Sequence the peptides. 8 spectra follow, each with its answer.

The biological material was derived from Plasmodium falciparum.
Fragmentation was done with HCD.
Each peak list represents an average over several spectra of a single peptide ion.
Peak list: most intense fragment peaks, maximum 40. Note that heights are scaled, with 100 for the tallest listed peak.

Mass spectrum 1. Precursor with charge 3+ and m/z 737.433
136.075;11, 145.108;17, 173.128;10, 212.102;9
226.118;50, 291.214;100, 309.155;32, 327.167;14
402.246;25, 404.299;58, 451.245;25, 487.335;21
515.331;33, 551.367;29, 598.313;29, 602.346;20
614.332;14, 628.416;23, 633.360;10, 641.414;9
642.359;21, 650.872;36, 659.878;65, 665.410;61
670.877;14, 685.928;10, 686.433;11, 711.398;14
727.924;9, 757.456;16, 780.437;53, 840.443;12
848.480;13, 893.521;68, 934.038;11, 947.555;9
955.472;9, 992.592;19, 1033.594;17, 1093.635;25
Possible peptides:
1. [+144.1021]-SLGLIELLK[+144.1021]DEIFC[+57.0215]K[+144.1021] 0.99
Theoretical neutral mass: 2209.2757 Da
Bond coverage: 12 of 14
Peak annotations: 145.108 [whole tag], 291.214 [y1], 402.246 [b3], 451.245 [y2], 487.335 [a4], 515.331 [b4], 598.313 [y3], 614.332 [y7++], 628.416 [b5], 670.877 [y8++], 685.928 [b10++], 686.433 [b10++ M+1], 711.398 [y4], 757.456 [b6], 840.443 [y5], 848.480 [y11++], 955.472 [y6]

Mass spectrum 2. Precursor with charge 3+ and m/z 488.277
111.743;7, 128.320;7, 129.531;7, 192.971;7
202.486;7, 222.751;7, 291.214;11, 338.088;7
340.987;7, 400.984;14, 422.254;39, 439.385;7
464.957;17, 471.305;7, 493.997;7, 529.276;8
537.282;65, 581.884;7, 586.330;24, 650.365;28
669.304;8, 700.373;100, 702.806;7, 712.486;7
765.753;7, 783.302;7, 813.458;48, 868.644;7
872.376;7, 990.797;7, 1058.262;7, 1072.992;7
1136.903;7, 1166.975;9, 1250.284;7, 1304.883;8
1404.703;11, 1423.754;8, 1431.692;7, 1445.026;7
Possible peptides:
1. [+144.1021]-NVLDNILDMK[+144.1021] 0.99
Theoretical neutral mass: 1461.8105 Da
Bond coverage: 7 of 9
Peak annotations: 291.214 [y1], 422.254 [y2], 471.305 [b3], 537.282 [y3], 586.330 [b4], 650.365 [y4], 700.373 [b5], 813.458 [b6]

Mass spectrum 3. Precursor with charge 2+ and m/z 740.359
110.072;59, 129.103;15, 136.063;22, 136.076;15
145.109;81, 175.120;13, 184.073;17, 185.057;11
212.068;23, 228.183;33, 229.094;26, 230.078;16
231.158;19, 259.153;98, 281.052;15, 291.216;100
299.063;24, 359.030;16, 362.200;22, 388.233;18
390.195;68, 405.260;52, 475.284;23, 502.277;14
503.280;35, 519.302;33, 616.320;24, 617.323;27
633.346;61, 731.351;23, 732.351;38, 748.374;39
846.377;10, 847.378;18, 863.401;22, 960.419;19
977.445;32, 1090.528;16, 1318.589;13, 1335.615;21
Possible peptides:
1. [+144.1021]-NMLNDDNNNK[+144.1021] 0.99
Theoretical neutral mass: 1478.7027 Da
Bond coverage: 9 of 9
Peak annotations: 145.109 [whole tag], 229.094 [int(NN)], 230.078 [int(ND)], 231.158 [a1], 259.153 [b1], 291.216 [y1], 362.200 [a2], 388.233 [y2-NH3], 390.195 [b2], 405.260 [y2], 475.284 [a3], 502.277 [y3-NH3], 503.280 [b3], 519.302 [y3], 616.320 [y4-NH3], 617.323 [b4], 633.346 [y4], 731.351 [precursor-H2O++], 732.351 [b5], 748.374 [y5], 846.377 [y6-NH3], 847.378 [b6], 863.401 [y6], 960.419 [y7-NH3], 977.445 [y7], 1090.528 [y8]

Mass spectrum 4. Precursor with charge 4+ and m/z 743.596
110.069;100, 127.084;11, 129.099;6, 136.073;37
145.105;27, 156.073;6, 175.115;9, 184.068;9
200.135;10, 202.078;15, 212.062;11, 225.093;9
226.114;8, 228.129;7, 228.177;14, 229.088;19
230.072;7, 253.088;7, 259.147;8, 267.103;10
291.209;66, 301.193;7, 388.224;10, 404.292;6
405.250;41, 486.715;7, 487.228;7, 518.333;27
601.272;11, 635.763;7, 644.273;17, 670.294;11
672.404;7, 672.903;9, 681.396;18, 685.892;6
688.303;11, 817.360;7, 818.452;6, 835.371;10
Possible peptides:
1. [+144.1021]-NNNNSFHSNNIMETYNDHYINK[+144.1021] 0.99
Theoretical neutral mass: 2970.3559 Da
Bond coverage: 12 of 21
Peak annotations: 110.069 [H immonium], 136.073 [Y immonium], 145.105 [whole tag], 184.068 [int(NS-H2O)], 200.135 [int(NI-CO)], 202.078 [int(NS)], 225.093 [int(HS)], 228.129 [int(NI)], 229.088 [int(NN)], 230.072 [int(ND)], 253.088 [int(DH)], 259.147 [b1], 291.209 [y1], 388.224 [y2-NH3], 405.250 [y2], 486.715 [b7++], 487.228 [b3], 518.333 [y3], 601.272 [b4], 635.763 [b10-NH3++], 644.273 [b10++], 670.294 [b5-H2O], 681.396 [y4], 688.303 [b5], 817.360 [b6-H2O], 818.452 [y5], 835.371 [b6]

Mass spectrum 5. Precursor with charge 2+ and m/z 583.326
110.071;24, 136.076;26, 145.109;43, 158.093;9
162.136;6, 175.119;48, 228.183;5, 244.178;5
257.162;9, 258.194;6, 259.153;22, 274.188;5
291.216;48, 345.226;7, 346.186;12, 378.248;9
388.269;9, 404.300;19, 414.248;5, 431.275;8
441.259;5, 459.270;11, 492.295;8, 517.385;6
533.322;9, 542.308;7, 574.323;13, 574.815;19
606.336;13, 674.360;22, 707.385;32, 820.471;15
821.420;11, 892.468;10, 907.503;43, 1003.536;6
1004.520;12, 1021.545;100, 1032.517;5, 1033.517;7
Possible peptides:
1. [+144.1021]-NSLTNFAVR 0.99
Theoretical neutral mass: 1164.6373 Da
Bond coverage: 8 of 8
Peak annotations: 145.109 [whole tag], 158.093 [y1-NH3], 175.119 [y1], 257.162 [y2-NH3], 259.153 [b1], 274.188 [y2], 345.226 [y3], 346.186 [b2], 431.275 [a3], 441.259 [b3-H2O], 459.270 [b3], 492.295 [y4], 542.308 [b4-H2O], 574.323 [precursor-H2O++], 574.815 [precursor-NH3++], 606.336 [y5], 674.360 [b5], 707.385 [y6], 820.471 [y7], 892.468 [b7], 907.503 [y8]

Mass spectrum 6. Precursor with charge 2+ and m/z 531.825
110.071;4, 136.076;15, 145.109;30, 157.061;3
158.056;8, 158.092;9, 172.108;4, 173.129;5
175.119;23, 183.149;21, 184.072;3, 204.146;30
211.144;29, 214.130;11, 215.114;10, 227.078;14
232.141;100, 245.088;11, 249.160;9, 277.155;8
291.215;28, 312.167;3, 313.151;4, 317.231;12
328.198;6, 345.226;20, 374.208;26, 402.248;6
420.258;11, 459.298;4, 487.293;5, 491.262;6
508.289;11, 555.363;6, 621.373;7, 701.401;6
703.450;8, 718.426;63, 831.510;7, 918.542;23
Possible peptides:
1. [+144.1021]-SIPIYLGR 0.99
Theoretical neutral mass: 1061.6355 Da
Bond coverage: 7 of 7
Peak annotations: 136.076 [Y immonium], 145.109 [whole tag], 158.092 [y1-NH3], 175.119 [y1], 183.149 [int(IP-CO)], 204.146 [a1], 211.144 [int(IP)], 214.130 [y2-H2O], 215.114 [y2-NH3], 232.141 [b1], 249.160 [int(IY-CO)], 277.155 [int(IY)], 317.231 [a2], 328.198 [y3-NH3], 345.226 [b2], 374.208 [int(PIY)], 487.293 [int(IPIY)], 491.262 [y4-NH3], 508.289 [y4], 555.363 [b4], 621.373 [y5], 701.401 [y6-NH3], 718.426 [b5], 831.510 [b6]

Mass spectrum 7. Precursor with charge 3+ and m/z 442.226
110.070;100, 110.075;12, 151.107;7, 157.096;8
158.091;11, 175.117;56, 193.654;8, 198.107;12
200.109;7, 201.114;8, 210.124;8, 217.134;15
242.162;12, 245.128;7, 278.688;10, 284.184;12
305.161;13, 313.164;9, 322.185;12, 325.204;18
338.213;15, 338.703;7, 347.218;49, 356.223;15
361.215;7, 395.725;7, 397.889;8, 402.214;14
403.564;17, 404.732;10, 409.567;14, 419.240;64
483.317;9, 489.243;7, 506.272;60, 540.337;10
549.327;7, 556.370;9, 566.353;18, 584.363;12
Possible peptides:
1. [+144.1021]-RLS[+79.9663]THSPFR 0.95
Theoretical neutral mass: 1323.6571 Da
Bond coverage: 5 of 8
Peak annotations: 110.070 [H immonium], 151.107 [b1++], 158.091 [y1-NH3], 175.117 [y1], 210.124 [y3++], 242.162 [b3-H3PO4++], 245.128 [y4-NH3++], 305.161 [y2-NH3], 313.164 [y5-H2O++], 322.185 [y2], 361.215 [b5-H3PO4++], 402.214 [y3-NH3], 404.732 [b6-H3PO4++], 409.567 [precursor-H3PO4+++], 419.240 [y3], 483.317 [b3-H3PO4], 489.243 [y4-NH3], 506.272 [y4], 584.363 [b4-H3PO4]

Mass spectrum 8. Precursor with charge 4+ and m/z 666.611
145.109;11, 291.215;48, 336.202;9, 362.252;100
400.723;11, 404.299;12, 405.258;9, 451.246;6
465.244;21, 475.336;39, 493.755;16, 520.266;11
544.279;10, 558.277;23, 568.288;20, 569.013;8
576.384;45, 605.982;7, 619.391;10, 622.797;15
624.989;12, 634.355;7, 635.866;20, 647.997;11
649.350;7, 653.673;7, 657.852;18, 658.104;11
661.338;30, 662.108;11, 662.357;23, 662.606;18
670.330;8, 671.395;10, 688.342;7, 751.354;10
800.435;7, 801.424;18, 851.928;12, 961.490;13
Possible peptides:
1. [+144.1021]-RQIEEEGEEGK[+144.1021]ELGSQTIAK[+144.1021] 0.99
Theoretical neutral mass: 2662.4139 Da
Bond coverage: 13 of 19
Peak annotations: 145.109 [whole tag], 291.215 [y1], 336.202 [b4++], 362.252 [y2], 400.723 [b5++], 465.244 [b6++], 475.336 [y3], 493.755 [b7++], 558.277 [b8++], 568.288 [b12+++], 576.384 [y4], 605.982 [b13+++], 622.797 [b9++], 624.989 [b14+++], 662.108 [precursor-H2O++++], 662.357 [precursor-NH3++++], 662.606 [precursor-NH3++++ M+1], 671.395 [b4], 800.435 [b5], 851.928 [b12++]